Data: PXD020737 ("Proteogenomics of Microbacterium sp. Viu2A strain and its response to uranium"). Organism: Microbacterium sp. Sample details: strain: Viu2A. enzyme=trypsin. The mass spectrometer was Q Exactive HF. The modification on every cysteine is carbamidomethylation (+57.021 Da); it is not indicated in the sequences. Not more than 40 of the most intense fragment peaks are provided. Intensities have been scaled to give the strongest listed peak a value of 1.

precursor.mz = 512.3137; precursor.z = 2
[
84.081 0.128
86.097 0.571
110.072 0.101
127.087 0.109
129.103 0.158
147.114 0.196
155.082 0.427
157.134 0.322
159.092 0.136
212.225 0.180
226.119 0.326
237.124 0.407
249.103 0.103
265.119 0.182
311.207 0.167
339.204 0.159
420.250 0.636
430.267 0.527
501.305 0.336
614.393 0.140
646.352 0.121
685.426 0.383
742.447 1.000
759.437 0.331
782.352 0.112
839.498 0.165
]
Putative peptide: LAPGAIAPSVK
How sure: confident, 99%
Runners-up: none in contention
Chemical formula: C47H82N12O13
Monoisotopic mass: 1022.6124 Da
Error: +0.4 ppm
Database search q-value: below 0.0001
Order not fixed by the main ion series: L1-A2, P8-V10
Identified fragments:
ion	m/z
y(1)+ +K	147.114
y(4)+ +PSV	430.267
y(5)+ +A	501.305
y(6)+ +I	614.393
y(7)+ +A	685.426
y(8)+ +G	742.447
y(9)+ +P	839.498
y(9)++	420.250
b(4)+	339.204
y(1)-H2O+	129.103
a(2)+	157.134
a(4)+	311.207
PG-CO internal	127.087
PG internal	155.082
APG internal	226.119
imm K-NH3	84.081
imm L/I	86.097